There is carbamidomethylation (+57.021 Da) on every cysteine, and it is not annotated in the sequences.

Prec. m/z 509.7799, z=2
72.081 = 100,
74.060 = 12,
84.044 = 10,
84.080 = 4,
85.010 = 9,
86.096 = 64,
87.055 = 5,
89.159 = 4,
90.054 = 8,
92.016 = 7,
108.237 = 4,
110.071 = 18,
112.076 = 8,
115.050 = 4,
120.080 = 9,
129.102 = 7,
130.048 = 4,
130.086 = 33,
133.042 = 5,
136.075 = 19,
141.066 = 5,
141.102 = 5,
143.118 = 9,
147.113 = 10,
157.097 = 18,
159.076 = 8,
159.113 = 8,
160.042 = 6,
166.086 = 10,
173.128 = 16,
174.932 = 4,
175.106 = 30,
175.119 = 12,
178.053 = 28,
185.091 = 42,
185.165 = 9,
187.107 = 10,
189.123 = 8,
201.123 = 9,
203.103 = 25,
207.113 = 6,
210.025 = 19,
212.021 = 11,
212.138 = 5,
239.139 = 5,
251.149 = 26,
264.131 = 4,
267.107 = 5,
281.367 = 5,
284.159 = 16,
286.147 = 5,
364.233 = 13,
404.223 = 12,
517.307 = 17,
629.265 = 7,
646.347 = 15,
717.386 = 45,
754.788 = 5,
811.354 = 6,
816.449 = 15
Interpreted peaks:
* 175.119 = y1 +R
* 404.223 = y3 +TQ
* 517.307 = y4 +L
* 646.347 = y5 +E
* 717.386 = y6 +A
* 816.449 = y7 +V
* 203.103 = b2 +TT
* 286.147 = y2-NH3
* 185.091 = b2-H2O
* 284.159 = b3-H2O
* 74.060 = a1
* 175.106 = a2
* 173.128 = TV-CO internal
* 201.123 = TV internal
* 72.081 = V immonium
* 84.044 = E-H2O immonium
* 86.096 = L/I immonium
Sequence: TTVAELTQR, 0.99
Modified residues: none
Theoretical neutral mass: 1017.5455 Da
Error: -0.2 ppm
Matched intensity: 52%
Cleavages seen: 6 of 8
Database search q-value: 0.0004
Protein: Plectin (Plec, Q9QXS1)
Position in protein: 2821-2829
Species: Mus musculus
Measured neutral mass: 1017.545 Da
Cleavage: one end was not made by the enzyme

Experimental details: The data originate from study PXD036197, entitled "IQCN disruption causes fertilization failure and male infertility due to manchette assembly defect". Organism: Mus musculus. Testis lysates immunoprecipitated with calmodulin 1/2/3 antibody cross-linked to Protein A/G magnetic beads; eluents analysed by nanoLC-MS/MS on Q Exactive HF(-X), HCD; MaxQuant LFQ. Proteins were digested with trypsin. Tandem mass spectra were obtained on Q Exactive HF. Note that fragments of known charge are reported as if singly charged.